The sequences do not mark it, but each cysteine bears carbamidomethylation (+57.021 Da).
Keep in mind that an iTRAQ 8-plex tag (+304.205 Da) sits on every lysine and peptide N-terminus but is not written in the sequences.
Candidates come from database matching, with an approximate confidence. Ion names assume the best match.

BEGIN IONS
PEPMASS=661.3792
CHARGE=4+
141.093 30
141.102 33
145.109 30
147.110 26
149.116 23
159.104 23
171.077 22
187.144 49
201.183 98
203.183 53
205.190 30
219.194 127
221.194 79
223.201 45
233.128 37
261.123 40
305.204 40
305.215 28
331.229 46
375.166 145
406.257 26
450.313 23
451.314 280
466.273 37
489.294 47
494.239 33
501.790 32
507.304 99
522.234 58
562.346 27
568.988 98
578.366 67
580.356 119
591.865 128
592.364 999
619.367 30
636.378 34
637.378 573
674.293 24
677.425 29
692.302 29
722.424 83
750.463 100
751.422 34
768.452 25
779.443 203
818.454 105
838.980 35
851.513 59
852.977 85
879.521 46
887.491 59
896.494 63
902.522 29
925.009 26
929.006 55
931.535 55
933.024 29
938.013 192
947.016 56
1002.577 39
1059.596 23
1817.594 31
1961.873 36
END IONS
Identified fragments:
* 233.128 = int PY-CO
* 261.123 = int PY
* 305.215 = cleaved tag
* 375.166 = int PYN
* 406.257 = b1
* 451.314 = y1
* 489.294 = b2-H2O
* 507.304 = b2
* 522.234 = int PYNF
* 562.346 = y2-H2O
* 580.356 = y2
* 592.364 = b5++
* 619.367 = y3-H2O
* 637.378 = y3
* 677.425 = int PFK
* 722.424 = b7++
* 750.463 = y4
* 751.422 = b4
* 779.443 = b8++
* 851.513 = y5
* 852.977 = b9++
* 887.491 = b10-H2O++
* 896.494 = b10++
* 938.013 = b11-H2O++
* 947.016 = b11++
* 1059.596 = y13-H2O++
Match: TTPFKPYNFSTLGEK [firm, 99%]
Formula: C102[13C]21H192N27[15N]3O33 | Mass error: -0.3 ppm | Explained intensity: 66% | Backbone bonds with an ion: 12 of 14 | Order taken from the database: P3-F4, P6-Y7

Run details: The sample was prepared from Phaeodactylum tricornutum. Sample conditions: material: cells; fraction: fraction 2. The mass spectrometer used for acquisition was LTQ Orbitrap Velos.